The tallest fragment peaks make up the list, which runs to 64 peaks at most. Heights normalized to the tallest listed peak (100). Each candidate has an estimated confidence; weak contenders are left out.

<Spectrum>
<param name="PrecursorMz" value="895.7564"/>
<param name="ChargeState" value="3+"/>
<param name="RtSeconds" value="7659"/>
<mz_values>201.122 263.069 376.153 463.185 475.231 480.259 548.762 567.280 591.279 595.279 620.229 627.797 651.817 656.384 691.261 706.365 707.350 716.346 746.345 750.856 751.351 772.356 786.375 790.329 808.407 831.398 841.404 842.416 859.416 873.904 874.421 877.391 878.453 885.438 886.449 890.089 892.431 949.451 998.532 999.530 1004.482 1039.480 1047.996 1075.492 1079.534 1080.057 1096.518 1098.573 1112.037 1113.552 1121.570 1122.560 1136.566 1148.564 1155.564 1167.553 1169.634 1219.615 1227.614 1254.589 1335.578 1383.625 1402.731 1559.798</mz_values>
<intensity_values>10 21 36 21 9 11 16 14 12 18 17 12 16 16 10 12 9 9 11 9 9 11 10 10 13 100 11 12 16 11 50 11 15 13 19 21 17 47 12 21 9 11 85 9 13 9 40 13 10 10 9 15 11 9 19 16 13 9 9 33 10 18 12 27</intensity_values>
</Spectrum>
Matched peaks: y6 = 706.37, y8 = 892.43, y9 = 949.45, y9++ = 475.23, y10 = 1096.52, y10++ = 548.76, y11 = 1167.55, y12 = 1254.59, y12++ = 627.80, y13 = 1383.63, y16++ = 841.40, y20++ = 1048.00, y21++ = 1112.04, y22++ = 1155.56, y23+++ = 808.41, b2 = 263.07, b3 = 376.15, b4 = 463.19, b5 = 591.28, b9 = 1004.48, b11++ = 595.28, b12++ = 651.82, b13++ = 716.35, y8-H2O = 874.42, y20-NH3++ = 1039.48, b14-H2O++ = 750.86, b14-NH3++ = 751.35, b15-H2O++ = 786.38, prec-NH3+++ = 890.09, int. LS = 201.12
Candidate peptides:
#1 M(+15.99)DLSKPSTQANLESAFGGESMANRK, 0.99
Molecular formula: C110H181N33O41S2
Theoretical neutral mass: 2684.2534 Da
Precursor error: -2.2 ppm
Share of listed intensity explained: 55%
Bond coverage: 13 of 24
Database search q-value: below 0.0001
Order taken from the database: M1-D2, P6-Q9, A10-N11, G18-E19, S20-K25

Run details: Experimental condition: organism: Synechococcus; treatment: cyanophage infection. The peptides come from proteins digested with trypsin. MS/MS on Q Exactive, fragmentation by HCD.